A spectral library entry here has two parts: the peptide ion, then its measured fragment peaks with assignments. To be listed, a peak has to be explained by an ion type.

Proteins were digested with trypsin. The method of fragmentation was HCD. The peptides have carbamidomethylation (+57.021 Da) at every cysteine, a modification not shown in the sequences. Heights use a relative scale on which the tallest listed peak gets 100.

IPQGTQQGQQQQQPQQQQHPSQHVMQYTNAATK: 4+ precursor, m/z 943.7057
BEGIN PEAKS
(1161.551 100) y_20^2+
(938.470 39) b_9
(753.387 33) b_7
(774.704 31) y_20^3+
(921.444 30) b_9-NH3
(1066.525 26) b_10
(1576.756 23) y_14 isotope
(1027.480 23) y_9
(1217.568 23) y_21-NH3^2+ isotope
(625.329 22) b_6
(920.941 19) y_16^2+
(1575.748 19) y_14
(248.160 16) y_2
(788.381 15) y_14^2+
(1194.585 14) b_11
(768.385 14) y_7
(810.406 14) b_8
(1451.696 14) b_13 isotope
(319.196 13) y_3
(1126.549 13) y_10
(1450.682 12) b_13
(605.324 11) y_6
(1217.073 11) y_21-NH3^2+
(614.301 11) y_16^3+
END PEAKS
Confidence: 0.99